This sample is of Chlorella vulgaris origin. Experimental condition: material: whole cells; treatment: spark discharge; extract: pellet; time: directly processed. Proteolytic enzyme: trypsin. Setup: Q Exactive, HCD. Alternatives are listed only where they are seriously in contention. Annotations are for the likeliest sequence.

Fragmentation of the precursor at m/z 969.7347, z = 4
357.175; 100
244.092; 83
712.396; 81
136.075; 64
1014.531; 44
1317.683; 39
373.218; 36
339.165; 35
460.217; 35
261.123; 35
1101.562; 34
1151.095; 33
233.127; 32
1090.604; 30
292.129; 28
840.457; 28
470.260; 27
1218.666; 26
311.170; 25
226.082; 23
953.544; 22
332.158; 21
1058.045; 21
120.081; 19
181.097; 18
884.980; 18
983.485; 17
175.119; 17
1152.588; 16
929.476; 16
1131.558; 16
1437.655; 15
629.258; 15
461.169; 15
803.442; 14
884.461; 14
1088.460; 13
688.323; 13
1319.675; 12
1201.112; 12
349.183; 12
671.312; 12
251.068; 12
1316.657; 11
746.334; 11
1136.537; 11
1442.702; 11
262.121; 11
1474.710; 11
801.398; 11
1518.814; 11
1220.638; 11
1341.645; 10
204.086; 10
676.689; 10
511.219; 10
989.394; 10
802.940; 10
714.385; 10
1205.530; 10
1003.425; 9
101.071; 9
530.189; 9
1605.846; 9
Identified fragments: 101.071 imm(Q), 136.075 imm(Y), 175.119 y1, 226.082 b2-H2O, 233.127 internal PY-CO, 244.092 b2, 261.123 internal PY, 332.158 internal PYA, 339.165 b3-H2O, 357.175 b3, 373.218 y3, 460.217 internal PYAQ, 461.169 internal PTM[+15.9949]D, 470.260 b4, 511.219 internal SPYY, 676.689 y17+++, 712.396 y6, 802.940 y14++, 803.442 y14++ M+1, 840.457 y7, 929.476 b8, 953.544 y8, 1014.531 y17++, 1058.045 y18++, 1090.604 y9, 1101.562 y19++, 1151.095 y20++, 1218.666 y10
Possible peptides:
- ENLLPYAQPTM[+15.9949]DSVVSSPYYSSLVQHLQPIEPTR (near certain)
Elemental formula: C173H267N43O56S; Calculated monoisotopic mass: 3874.9088 Da; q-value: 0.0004; Protein match: Uncharacterized protein (D9Q98_001600, A0A9D4TUM8); Location: 239-272; Organism: Chlorella vulgaris; Stretches of unproven order: E1-N2, P5-Q8, P9-V14, P18-Y20, S21-V24, P29-E31, P32-T33